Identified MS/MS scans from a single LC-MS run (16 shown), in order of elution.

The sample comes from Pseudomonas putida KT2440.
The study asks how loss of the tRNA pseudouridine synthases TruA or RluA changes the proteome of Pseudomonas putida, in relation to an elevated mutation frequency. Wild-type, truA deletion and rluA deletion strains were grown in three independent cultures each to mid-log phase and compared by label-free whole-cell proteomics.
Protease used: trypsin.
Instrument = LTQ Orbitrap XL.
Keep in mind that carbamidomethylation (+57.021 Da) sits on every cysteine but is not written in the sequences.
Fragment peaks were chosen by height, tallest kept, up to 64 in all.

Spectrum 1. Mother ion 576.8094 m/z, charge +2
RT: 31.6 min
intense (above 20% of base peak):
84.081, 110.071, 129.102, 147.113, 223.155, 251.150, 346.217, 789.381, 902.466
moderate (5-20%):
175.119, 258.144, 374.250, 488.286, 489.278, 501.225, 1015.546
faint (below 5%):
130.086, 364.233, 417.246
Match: HIIGQDDAKR (prob. 99%)
Intensity explained: 75%
Backbone bonds with an ion: 6 of 9
Protein's organism: Pseudomonas putida
Labelled peaks: imm K-17 84.081; imm H 110.071; y1 175.119; a2 223.155; b2 251.150; b3 364.233; y3 374.250; y4 489.278; y7 789.381; y8 902.466; y9 1015.546

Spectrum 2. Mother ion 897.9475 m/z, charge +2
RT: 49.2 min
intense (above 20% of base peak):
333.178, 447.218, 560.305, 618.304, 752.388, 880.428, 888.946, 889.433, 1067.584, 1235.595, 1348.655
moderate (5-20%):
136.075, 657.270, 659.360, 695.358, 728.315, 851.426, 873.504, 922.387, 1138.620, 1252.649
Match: YQGGHNAGHTLVINGEK (prob. 99%)
Intensity explained: 94%
Backbone bonds with an ion: 10 of 16
Protein's organism: Pseudomonas putida
Labelled peaks: imm Y 136.075; y3 333.178; y4 447.218; y5 560.305; b12^2+ 618.304; b6 657.270; y6 659.360; y13^2+ 695.358; b7 728.315; y15^2+ 752.388; y8 873.504; precursor-18^2+ 888.946; precursor-17^2+ 889.433; b9 922.387; y10 1067.584; y11 1138.620; b12 1235.595; y12 1252.649; b13 1348.655

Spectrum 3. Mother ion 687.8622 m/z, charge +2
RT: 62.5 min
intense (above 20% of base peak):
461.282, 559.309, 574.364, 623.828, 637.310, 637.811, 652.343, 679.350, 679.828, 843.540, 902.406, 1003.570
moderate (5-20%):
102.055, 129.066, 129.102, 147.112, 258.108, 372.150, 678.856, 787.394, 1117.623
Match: AGENCGVLLRGTK (prob. 99%)
Intensity explained: 74%
Backbone bonds with an ion: 8 of 12
Labelled peaks: imm E 102.055; b2 129.066; y1-18 129.102; y1 147.112; b3 258.108; b4 372.150; y4 461.282; y10^2+ 559.309; y5 574.364; y11^2+ 623.828; y12^2+ 652.343; precursor-18^2+ 678.856; precursor-17^2+ 679.350; y8 843.540; y9 1003.570; y10 1117.623

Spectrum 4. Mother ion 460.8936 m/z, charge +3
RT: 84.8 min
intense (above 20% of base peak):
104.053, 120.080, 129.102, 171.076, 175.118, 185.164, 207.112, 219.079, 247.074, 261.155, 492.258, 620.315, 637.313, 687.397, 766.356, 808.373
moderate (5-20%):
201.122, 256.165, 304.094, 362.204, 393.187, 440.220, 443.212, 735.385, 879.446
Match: DMGVVIEGPNHGR (prob. 99%)
Intensity explained: 43%
Backbone bonds with an ion: 6 of 12
Protein's organism: Pseudomonas putida
Labelled peaks: imm M 104.053; y1 175.118; a2 219.079; b2 247.074; internal GVV 256.165; b3 304.094; y8^2+ 440.220; y6 637.313; y7 766.356; y8 879.446

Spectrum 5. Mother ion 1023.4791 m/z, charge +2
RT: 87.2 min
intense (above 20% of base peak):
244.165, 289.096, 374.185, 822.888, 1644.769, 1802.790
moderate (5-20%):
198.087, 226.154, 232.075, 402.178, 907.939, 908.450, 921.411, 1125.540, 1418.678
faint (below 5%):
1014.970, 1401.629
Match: ACGLPEGQGVRPGAYCEPK (prob. 90%)
Intensity explained: 95%
Backbone bonds with an ion: 6 of 18
Protein's organism: Pseudomonas putida
Labelled peaks: y2-18 226.154; b2 232.075; y2 244.165; b3 289.096; a4 374.185; b4 402.178; y15^2+ 822.888; y17^2+ 907.939; y8 921.411; precursor-17^2+ 1014.970; b11 1125.540; y13 1418.678; y15 1644.769; b17 1802.790

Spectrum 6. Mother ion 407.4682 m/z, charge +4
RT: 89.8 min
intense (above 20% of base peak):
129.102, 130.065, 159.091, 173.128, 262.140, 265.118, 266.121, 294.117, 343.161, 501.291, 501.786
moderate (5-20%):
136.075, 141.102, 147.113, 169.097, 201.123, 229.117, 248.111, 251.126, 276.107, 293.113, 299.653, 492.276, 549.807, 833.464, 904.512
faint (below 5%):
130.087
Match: LDNWPPASLKKDDK (prob. 99%)
Intensity explained: 43%
Backbone bonds with an ion: 8 of 13
Protein's organism: Pseudomonas putida
Labelled peaks: y1-18 129.102; y1-17 130.087; y1 147.113; imm W 159.091; a2 201.123; b2 229.117; y2 262.140; b3 343.161; y9-18^2+ 492.276; y9^2+ 501.291; y10^2+ 549.807; y7 833.464; y8 904.512

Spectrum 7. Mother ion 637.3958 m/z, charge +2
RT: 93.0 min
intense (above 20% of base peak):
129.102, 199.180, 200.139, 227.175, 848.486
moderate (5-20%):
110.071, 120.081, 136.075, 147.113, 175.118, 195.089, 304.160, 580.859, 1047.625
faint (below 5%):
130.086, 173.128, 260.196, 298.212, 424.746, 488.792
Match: ILAKPVAGYTLK (prob. 99%)
Intensity explained: 83%
Backbone bonds with an ion: 6 of 11
Protein's organism: Pseudomonas putida
Labelled peaks: y1-18 129.102; y1-17 130.086; imm Y 136.075; y1 147.113; a2 199.180; internal AK 200.139; b2 227.175; y2 260.196; b3 298.212; y8^2+ 424.746; y9^2+ 488.792; y11^2+ 580.859; y8 848.486; y10 1047.625

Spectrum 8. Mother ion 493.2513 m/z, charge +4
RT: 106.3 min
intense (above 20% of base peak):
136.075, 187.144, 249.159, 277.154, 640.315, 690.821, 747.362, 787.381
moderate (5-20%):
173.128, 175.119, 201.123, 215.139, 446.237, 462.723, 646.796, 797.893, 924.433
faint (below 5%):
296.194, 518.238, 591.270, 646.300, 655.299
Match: YIVTLAQEQHFGHAAER (prob. 99%)
Intensity explained: 100%
Backbone bonds with an ion: 11 of 16
Protein's organism: Pseudomonas putida
Labelled peaks: imm Y 136.075; internal VT-28 173.128; y1 175.119; internal TL-28 187.144; internal VT 201.123; internal TL 215.139; a2 249.159; b2 277.154; y4 446.237; y8^2+ 462.723; y9-17^2+ 518.238; y10^2+ 591.270; y6 640.315; y11-18^2+ 646.300; y11-17^2+ 646.796; y11^2+ 655.299; y12^2+ 690.821; y13^2+ 747.362; y7 787.381; y14^2+ 797.893; y8 924.433

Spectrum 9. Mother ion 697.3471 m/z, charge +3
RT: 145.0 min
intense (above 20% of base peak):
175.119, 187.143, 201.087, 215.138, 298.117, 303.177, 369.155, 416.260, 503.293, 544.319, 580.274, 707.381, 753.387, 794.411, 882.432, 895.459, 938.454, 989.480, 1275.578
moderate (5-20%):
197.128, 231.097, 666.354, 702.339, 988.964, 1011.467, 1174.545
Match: LTEETLKTYEESYNLTR (prob. 99%)
Intensity explained: 40%
Backbone bonds with an ion: 11 of 16
Protein's organism: Pseudomonas putida
Labelled peaks: y1 175.119; a2 187.143; b2-18 197.128; b2 215.138; y4 503.293; y5 666.354; y11^2+ 702.339; y6 753.387; y7 882.432; y15^2+ 938.454; y16^2+ 988.964; y8 1011.467; y9 1174.545; y10 1275.578

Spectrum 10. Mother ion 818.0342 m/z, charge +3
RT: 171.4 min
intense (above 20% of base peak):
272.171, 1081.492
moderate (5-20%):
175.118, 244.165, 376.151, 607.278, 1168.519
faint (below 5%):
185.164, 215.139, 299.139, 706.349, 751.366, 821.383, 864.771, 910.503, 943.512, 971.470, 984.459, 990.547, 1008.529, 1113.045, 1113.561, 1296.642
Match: YYQGIASNNSWSPYDVYGDPR (prob. 90%)
Intensity explained: 82%
Backbone bonds with an ion: 7 of 20
Protein's organism: Pseudomonas putida
Labelled peaks: y1 175.118; y2 272.171; a2 299.139; internal PYD 376.151; y5 607.278; y6 706.349; y7 821.383; y9 1081.492; y10 1168.519

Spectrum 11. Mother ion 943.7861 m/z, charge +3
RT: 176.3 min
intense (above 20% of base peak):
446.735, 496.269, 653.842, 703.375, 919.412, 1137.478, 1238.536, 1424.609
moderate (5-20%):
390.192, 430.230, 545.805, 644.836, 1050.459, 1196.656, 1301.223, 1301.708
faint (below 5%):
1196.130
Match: EAVRDAHLVVTDVWTSMGQEEETAR (prob. 90%)
Intensity explained: 89%
Backbone bonds with an ion: 10 of 24
Protein's organism: Pseudomonas putida
Labelled peaks: b7^2+ 390.192; b8^2+ 446.735; b9^2+ 496.269; b10^2+ 545.805; b12-18^2+ 644.836; b12^2+ 653.842; b13^2+ 703.375; y8 919.412; y9 1050.459; y10 1137.478; y11 1238.536; y12 1424.609

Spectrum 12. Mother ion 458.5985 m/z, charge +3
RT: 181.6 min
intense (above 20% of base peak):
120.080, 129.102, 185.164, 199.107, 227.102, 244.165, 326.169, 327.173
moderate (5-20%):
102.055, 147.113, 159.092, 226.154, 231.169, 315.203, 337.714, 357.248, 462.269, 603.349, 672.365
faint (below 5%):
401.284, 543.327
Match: LVKDFVEWLPK (prob. 99%)
Intensity explained: 48%
Backbone bonds with an ion: 6 of 10
Protein's organism: Pseudomonas putida
Labelled peaks: imm E 102.055; imm F 120.080; y1-18 129.102; y1 147.113; imm W 159.092; a2 185.164; y2-18 226.154; y2 244.165; y3 357.248; y4 543.327; b5 603.349; y5 672.365

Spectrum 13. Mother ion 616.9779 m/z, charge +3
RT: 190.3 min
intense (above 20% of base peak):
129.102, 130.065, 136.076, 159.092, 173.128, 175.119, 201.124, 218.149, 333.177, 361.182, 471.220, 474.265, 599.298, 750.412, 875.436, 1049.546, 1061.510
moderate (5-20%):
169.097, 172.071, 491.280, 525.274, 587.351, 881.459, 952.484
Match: EAVGNETVPAMYLLGER (prob. 99%)
Intensity explained: 38%
Backbone bonds with an ion: 9 of 16
Protein's organism: Pseudomonas putida
Labelled peaks: imm Y 136.076; y1 175.119; y3 361.182; b5 471.220; y4 474.265; y9^2+ 525.274; y5 587.351; y6 750.412; y7 881.459; y8 952.484; y9 1049.546

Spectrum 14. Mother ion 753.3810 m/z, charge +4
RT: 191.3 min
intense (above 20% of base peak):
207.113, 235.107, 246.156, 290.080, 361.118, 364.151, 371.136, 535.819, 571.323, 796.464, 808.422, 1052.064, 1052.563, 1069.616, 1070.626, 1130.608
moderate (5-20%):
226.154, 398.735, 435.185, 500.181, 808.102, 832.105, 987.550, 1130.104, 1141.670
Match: EVCEAYGVEGLEFGREYIIPKPLDAR (prob. 90%)
Intensity explained: 75%
Backbone bonds with an ion: 7 of 25
Protein's organism: Pseudomonas putida
Labelled peaks: internal AY-28 207.113; internal PK 226.154; internal AY 235.107; y2 246.156; internal CE 290.080; internal CEA 361.118; internal EAY 364.151; b3-18 371.136; y7^2+ 398.735; b4-18 500.181; y5 571.323; y7 796.464; y21^3+ 808.102; y17^2+ 987.550; y18^2+ 1052.064; y18^2+ 13C 1052.563; y20^2+ 1130.104; y20^2+ 13C 1130.608

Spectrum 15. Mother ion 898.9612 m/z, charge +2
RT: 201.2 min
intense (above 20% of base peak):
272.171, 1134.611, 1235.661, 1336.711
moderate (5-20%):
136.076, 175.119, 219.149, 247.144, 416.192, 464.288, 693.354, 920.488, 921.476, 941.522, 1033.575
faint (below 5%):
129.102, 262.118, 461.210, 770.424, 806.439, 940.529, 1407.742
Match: AGFNATTTLNLNDFGIK (prob. 99%)
Intensity explained: 39%
Backbone bonds with an ion: 9 of 16
Protein's organism: Pseudomonas putida
Labelled peaks: y1-18 129.102; b5 461.210; y4 464.288; y6 693.354; y7 806.439; y8 920.488; y9 1033.575; y10 1134.611; y11 1235.661; y12 1336.711; y13 1407.742

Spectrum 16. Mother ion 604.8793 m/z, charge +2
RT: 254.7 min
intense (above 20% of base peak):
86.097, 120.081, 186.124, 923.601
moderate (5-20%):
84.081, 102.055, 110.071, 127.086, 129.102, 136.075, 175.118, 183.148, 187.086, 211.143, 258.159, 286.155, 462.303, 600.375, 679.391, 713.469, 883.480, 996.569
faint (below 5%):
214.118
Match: VWPLLALIQR (prob. 90%)
Intensity explained: 58%
Backbone bonds with an ion: 4 of 9
Protein's organism: Pseudomonas putida
Labelled peaks: imm L/I 86.097; y1 175.118; internal PL-28 183.148; internal PL 211.143; a2 258.159; b2 286.155; y8^2+ 462.303; y5 600.375; y6 713.469; y8 923.601